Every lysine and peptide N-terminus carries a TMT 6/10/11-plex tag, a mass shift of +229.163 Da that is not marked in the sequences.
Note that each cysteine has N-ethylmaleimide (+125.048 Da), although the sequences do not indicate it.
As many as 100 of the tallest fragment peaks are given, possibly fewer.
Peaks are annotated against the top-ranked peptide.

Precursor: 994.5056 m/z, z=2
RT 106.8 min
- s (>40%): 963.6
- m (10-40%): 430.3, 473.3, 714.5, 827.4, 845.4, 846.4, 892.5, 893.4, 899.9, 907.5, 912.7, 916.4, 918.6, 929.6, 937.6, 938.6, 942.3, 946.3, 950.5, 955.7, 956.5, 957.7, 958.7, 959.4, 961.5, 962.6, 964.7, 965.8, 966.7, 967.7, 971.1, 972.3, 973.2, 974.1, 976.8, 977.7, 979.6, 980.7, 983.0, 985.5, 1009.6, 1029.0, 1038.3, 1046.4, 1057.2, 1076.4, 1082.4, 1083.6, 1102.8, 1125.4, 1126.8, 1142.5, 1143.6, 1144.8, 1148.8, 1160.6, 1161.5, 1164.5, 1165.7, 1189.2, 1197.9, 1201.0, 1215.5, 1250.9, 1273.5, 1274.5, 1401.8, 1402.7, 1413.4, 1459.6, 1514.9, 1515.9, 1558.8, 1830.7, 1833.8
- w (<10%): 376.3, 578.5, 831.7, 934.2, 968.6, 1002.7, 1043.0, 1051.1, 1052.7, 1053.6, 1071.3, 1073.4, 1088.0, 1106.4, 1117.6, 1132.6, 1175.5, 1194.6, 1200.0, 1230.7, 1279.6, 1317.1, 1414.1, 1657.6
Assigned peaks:
430.3,b2
845.4,y7
846.4,y7 iso1
929.6,b7
985.5,precursor-18^2
1142.5,y10-18
1143.6,b9
1160.6,y10
1273.5,y11
1274.5,y11 iso1
1459.6,y13
1558.8,y14
1657.6,y15
Peptide matches:
#1 TVVGQ[Deamidated]ITVDMMYGGMR: 0.90
Modifications: deamidation on Q5; Formula: C82[13C]4H143N20[15N]O26S3; Calculated mass: 1986.9780 Da; Bonds covered: 7 of 15; Residues whose order the peaks leave open: G4-Q5, V8-D9, M10-R16

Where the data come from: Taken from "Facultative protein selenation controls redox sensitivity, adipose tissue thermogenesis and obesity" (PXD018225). This one is from Mus musculus. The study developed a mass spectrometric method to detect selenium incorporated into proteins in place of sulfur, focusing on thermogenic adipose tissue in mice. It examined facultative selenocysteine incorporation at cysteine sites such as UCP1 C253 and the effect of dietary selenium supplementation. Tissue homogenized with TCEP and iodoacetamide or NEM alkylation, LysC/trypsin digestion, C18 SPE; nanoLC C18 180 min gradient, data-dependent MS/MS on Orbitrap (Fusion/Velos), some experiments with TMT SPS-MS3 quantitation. Proteins were proteolysed with trypsin. Measured on LTQ Orbitrap Velos (CID). Fragment tolerance: 0.5 m/z.